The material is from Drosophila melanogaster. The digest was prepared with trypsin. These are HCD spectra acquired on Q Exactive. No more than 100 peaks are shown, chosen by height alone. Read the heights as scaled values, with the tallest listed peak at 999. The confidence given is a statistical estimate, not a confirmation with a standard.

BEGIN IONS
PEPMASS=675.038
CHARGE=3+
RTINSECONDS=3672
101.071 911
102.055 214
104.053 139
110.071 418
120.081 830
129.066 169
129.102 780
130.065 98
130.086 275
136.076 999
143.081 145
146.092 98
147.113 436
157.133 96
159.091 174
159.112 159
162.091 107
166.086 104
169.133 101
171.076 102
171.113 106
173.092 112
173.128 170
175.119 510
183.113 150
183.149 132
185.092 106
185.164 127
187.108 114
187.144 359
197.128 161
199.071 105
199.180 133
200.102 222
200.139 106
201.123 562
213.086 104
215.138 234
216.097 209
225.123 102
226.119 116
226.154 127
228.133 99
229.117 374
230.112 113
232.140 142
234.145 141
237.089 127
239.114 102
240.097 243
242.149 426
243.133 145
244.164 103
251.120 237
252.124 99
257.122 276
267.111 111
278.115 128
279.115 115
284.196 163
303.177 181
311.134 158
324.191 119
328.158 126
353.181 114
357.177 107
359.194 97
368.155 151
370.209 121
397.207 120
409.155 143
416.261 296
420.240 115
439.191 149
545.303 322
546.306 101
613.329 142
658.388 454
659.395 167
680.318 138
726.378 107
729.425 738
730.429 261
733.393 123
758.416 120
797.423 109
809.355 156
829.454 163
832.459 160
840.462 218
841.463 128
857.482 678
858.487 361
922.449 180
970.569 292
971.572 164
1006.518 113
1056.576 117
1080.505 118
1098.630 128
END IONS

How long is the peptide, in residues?
17 residues.

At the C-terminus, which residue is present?
R = arginine.

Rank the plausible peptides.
{"EVIQQQAQQLQALELQR": "high"}

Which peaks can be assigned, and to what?
- 101.071: immonium Q
- 729.425: y6
- 857.482: y7
- 201.123: a2
- 175.119: y1
- 658.388: y5
- 229.117: b2
- 858.487: y7 isotope
- 545.303: y4
- 416.261: y3
- 970.569: y8
- 730.429: y6 isotope
- 840.462: y7-NH3
- 102.055: a1
- 303.177: y2
- 659.395: y5 isotope
- 971.572: y8 isotope
- 841.463: y7-NH3 isotope
- 1098.630: y9
- 370.209: internal-IQQ
- 324.191: b3-H2O
- 420.240: y7-H2O^2+
- 797.423: b7
- 726.378: b6
- 546.306: y4 isotope

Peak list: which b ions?
b2, b6 and b7.

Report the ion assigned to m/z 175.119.
m/z 175.119 is due to y1, that is, the last residue (R), charge 1+.

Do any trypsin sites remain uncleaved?
Zero missed sites.